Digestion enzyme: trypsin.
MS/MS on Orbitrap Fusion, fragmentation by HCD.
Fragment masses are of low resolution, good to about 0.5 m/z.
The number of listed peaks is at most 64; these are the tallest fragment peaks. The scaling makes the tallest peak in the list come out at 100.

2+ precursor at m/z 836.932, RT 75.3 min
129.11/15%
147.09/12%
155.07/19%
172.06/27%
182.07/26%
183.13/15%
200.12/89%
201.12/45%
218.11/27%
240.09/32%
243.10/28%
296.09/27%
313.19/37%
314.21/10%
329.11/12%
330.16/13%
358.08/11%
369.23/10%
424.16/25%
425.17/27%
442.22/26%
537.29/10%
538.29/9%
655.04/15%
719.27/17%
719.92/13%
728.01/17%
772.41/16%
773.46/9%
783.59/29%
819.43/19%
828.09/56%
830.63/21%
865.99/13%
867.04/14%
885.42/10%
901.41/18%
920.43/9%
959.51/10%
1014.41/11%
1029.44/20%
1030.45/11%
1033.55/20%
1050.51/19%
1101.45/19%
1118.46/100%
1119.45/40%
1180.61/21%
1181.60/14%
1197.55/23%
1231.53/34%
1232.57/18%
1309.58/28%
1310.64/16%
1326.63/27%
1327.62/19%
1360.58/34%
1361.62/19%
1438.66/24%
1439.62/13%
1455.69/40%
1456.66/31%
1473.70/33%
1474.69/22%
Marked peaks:
  218.11 y2
  1118.46 y9
  1231.53 y10
  1360.58 y11
  1473.70 y12
  200.12 b2
  313.19 b3
  442.22 b4
  1050.51 b9
  1197.55 b10
  1326.63 b11
  1455.69 b12
  329.11 y3-H2O
  330.16 y3-NH3
  719.27 y6-NH3
  1101.45 y9-NH3
  182.07 b2-H2O
  296.09 b3-NH3
  424.16 b4-H2O
  425.17 b4-NH3
  537.29 b5-H2O
  920.43 b8-NH3
  1033.55 b9-NH3
  1180.61 b10-NH3
  1309.58 b11-NH3
  1438.66 b12-NH3
  172.06 a2
  828.09 prec-H2O^2
  1119.45 y9 13C
  1181.60 b10-NH3 13C
  1232.57 y10 13C
  1310.64 b11-NH3 13C
  1327.62 b11 13C
  1361.62 y11 13C
  1439.62 b12-NH3 13C
  1456.66 b12 13C
  1474.69 y12 13C
Peptide: QALELPRELFEEQA
Estimated confidence: 99%
Alternative assignments: none
Mods: none
Theoretical neutral mass: 1671.8468 Da
Observed mass: 1671.849 Da
Order taken from the database: Q1-A2, P6-L9, Q13-A14